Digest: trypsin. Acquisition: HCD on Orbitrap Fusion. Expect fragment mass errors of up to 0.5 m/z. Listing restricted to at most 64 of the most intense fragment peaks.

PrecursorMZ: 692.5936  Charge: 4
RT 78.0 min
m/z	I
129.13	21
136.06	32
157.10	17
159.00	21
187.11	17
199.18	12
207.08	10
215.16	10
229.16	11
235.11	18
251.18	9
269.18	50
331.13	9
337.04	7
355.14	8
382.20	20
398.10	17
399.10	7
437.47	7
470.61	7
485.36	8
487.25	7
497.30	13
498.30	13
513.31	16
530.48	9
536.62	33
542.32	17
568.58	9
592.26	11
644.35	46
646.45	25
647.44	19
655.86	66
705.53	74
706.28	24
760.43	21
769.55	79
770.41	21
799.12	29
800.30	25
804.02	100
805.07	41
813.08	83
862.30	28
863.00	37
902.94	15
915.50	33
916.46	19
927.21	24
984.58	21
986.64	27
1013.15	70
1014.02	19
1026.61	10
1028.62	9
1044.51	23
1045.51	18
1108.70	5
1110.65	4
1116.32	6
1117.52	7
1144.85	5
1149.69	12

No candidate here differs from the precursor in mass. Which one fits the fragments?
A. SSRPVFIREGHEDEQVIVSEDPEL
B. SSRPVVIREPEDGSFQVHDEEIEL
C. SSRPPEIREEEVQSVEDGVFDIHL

The peptide is SSRPPEIREEEVQSVEDGVFDIHL (C). b and y ions matched to peaks: 4 for A, 3 for B and 20 for C.

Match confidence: 99%
Fragment matches:
269.18,y2
382.20,y3
497.30,y4
644.35,y5
915.50,y8
1044.51,y9
331.13,b3
655.86,b11++
705.53,b12++
470.61,b12+++
769.55,b13++
513.31,b13+++
813.08,b14++
542.32,b14+++
862.30,b15++
927.21,b16++
984.58,b17++
1013.15,b18++
251.18,y2-H2O
157.10,b2-H2O
760.43,b13-H2O++
804.02,b14-H2O++
916.46,y8 M+1
1045.51,y9 M+1